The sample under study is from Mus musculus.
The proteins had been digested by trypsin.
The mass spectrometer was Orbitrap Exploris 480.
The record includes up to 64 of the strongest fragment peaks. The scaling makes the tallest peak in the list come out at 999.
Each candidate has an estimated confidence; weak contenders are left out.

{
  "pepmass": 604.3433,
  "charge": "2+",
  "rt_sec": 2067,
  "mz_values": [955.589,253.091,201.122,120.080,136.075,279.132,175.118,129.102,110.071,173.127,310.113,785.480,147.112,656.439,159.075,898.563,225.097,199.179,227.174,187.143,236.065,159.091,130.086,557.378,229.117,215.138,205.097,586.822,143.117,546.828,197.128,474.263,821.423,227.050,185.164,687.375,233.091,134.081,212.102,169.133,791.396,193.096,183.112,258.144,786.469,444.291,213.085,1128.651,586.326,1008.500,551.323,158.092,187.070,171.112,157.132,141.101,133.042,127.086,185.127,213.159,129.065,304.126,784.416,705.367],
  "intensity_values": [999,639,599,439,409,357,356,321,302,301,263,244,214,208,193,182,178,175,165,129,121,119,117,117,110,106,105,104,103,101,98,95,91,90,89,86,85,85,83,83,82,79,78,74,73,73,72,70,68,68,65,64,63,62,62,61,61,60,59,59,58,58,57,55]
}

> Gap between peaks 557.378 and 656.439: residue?
The match is valine (V): gap 99.061, residue mass 99.068.

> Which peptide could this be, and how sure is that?
1) DHGLEVLGLVR, 99%

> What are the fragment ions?
110.07 [Imm-H], 158.09 [y1-NH3+], 175.12 [y1+], 225.10 [a2+], 253.09 [b2+], 310.11 [b3+], 444.29 [y4+], 546.83 [y10++], 557.38 [y5+], 656.44 [y6+], 785.48 [y7+], 898.56 [y8+], 955.59 [y9+]

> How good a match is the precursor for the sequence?
The deviation from the calculated m/z of 604.3433 is 0.0 ppm.

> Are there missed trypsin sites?
It has none.